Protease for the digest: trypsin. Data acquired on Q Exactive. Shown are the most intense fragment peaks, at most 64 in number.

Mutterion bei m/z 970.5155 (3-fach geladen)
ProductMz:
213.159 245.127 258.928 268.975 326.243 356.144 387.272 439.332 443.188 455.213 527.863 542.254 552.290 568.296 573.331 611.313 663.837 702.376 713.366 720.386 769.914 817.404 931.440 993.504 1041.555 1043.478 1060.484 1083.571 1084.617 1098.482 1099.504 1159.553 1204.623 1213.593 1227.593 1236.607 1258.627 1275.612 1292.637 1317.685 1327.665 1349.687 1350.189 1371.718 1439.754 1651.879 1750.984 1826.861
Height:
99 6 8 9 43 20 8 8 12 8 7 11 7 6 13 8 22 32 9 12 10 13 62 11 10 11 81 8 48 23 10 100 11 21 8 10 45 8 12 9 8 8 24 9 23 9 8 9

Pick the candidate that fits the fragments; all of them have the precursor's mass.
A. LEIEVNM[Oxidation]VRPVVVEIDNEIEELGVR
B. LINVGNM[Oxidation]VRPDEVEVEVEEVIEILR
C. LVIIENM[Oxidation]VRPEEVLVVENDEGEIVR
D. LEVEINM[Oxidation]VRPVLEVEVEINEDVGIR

Answer: C
Tally of matched b and y ions: 2 for A, 0 for B, 19 for C and 2 for D.

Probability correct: 0.99
Labelled peaks:
b2: 213.159
b3: 326.243
int PEE: 356.144
y3: 387.272
b4: 439.332
int PEEV: 455.213
int PEEVL: 568.296
y5: 573.331
y6: 702.376
b12^2: 720.386
b13^2: 769.914
y7: 817.404
y8: 931.440
y9-NH3: 1043.478
y9: 1060.484
b9: 1084.617
y10: 1159.553
y21-NH3^2: 1227.593
y11: 1258.627
y22^2: 1292.637
y12: 1371.718
b12: 1439.754
b14: 1651.879
b15: 1750.984